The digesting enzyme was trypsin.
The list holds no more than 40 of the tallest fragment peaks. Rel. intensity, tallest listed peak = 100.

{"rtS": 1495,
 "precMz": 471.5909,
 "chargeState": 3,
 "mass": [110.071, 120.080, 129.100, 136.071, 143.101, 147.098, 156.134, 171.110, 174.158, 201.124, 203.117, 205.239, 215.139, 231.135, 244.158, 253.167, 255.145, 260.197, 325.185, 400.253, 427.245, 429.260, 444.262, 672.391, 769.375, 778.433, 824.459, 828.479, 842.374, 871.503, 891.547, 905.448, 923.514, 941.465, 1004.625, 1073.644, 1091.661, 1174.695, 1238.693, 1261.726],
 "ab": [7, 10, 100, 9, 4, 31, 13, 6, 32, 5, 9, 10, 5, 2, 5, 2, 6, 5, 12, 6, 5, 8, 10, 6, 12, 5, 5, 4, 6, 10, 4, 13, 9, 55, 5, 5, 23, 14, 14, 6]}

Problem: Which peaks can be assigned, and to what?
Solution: y2 at 260.20, y7 at 891.55, y8 at 1004.63, y9 at 1091.66, y10 at 1238.69, b8 at 905.45, y9-H2O at 1073.64, y10-CH4SO at 1174.70, y11-CH4SO at 1261.73, imm(F) at 120.08

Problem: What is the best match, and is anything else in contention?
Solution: SSM(+15.99)SLVRQFTLK (prob. 99%)

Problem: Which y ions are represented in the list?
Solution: y2, y7, y8, y9 and y10.

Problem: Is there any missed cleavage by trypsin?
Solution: 1, located after R7.